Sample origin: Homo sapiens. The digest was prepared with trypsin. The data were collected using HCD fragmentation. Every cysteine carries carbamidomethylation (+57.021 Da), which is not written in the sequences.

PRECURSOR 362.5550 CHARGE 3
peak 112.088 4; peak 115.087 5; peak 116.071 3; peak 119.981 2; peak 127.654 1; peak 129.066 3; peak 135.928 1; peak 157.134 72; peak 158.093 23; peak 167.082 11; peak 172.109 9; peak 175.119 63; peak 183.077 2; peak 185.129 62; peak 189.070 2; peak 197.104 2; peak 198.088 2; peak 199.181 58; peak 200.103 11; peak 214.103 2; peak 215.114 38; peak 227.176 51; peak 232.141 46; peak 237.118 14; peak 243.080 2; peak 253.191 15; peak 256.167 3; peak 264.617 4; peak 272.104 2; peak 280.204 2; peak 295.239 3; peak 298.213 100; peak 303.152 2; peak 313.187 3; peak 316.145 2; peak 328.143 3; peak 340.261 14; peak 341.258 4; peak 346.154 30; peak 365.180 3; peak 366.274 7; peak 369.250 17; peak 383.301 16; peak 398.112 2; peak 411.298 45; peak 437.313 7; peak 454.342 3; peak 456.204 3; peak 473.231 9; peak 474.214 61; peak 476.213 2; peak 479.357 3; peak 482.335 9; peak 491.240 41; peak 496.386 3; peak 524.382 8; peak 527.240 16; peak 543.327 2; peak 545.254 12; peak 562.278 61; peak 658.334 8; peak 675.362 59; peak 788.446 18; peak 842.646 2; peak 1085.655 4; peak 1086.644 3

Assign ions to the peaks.
175.12: y1 | 232.14: y2 | 491.24: y4 | 562.28: y5 | 675.36: y6 | 788.45: y7 | 185.13: b2 | 298.21: b3 | 411.30: b4 | 524.38: b5 | 158.09: y1-NH3 | 215.11: y2-NH3 | 346.15: y3-NH3 | 473.23: y4-H2O | 474.21: y4-NH3 | 545.25: y5-NH3 | 658.33: y6-NH3 | 280.20: b3-H2O | 157.13: a2 | 383.30: a4 | 496.39: a5 | 543.33: precursor^2+ | 1085.66: precursor | 172.11: int. AQ-CO | 189.07: int. MG | 199.18: int. LI-CO | 200.10: int. AQ | 227.18: int. LI | 313.19: int. LAQ | 340.26: int. LIL | 112.09: R-NH3 immonium

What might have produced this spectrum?
- ALILLAQMGR (secure)

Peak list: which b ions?
b2, b3, b4 and b5.

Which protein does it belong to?
Interferon alpha-16 (IFNA16, P05015), residues 37 to 46; it is shared, with other genes numbering 4.

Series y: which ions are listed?
y1, y2, y4, y5, y6 and y7.

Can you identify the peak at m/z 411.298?
m/z 411.298 is assigned as b4, that is, the first 4 residues (ALIL), charge 1+.